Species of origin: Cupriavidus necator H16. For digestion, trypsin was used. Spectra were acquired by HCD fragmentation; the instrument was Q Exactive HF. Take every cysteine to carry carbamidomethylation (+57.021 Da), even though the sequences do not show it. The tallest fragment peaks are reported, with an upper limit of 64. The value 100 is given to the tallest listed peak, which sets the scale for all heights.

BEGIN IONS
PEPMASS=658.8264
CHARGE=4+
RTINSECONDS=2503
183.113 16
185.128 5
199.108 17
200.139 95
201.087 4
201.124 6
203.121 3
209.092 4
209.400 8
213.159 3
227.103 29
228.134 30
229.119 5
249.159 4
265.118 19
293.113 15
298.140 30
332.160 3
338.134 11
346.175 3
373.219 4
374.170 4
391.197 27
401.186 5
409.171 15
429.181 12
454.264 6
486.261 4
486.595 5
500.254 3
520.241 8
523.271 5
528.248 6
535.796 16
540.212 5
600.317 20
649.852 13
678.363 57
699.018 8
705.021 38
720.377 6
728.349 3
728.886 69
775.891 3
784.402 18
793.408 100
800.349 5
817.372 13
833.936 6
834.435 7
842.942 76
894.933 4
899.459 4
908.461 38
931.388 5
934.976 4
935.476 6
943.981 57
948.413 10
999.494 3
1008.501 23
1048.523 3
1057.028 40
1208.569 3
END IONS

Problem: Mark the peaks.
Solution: 185.13: internal AI, 199.11: internal PT, 200.14: a2, 201.09: internal EA, 201.12: internal VE-CO, 209.09: internal EP-H2O, 227.10: internal EP, 228.13: b2, 229.12: internal VE, 265.12: internal YE-CO, 293.11: internal YE, 298.14: internal PEA, 373.22: y3, 374.17: b3-NH3, 391.20: b3, 429.18: internal PEAM, 454.26: y8++, 486.26: y13+++, 486.60: y13+++ isotope, 520.24: b4, 528.25: internal PEAMV, 535.80: y9++, 600.32: y10++, 649.85: y11++, 678.36: y12++, 705.02: y19+++, 720.38: y13-NH3++, 728.89: y13++, 784.40: y14-H2O++, 793.41: y14++, 800.35: b7-NH3, 817.37: b7, 833.94: y15-H2O++, 834.44: y15-NH3++, 842.94: y15++, 899.46: y16-H2O++, 908.46: y16++, 931.39: b8-NH3, 934.98: y17-H2O++, 935.48: y17-H2O++ isotope, 943.98: y17++, 948.41: b8, 999.49: y18-H2O++, 1008.50: y18++, 1048.52: y19-NH3++, 1057.03: y19++

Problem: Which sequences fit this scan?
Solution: NLYEPEAMVETGVEYHAIGRPTR, 99%

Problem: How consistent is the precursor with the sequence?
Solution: +0.5 ppm, based on a calculated m/z of 658.8261.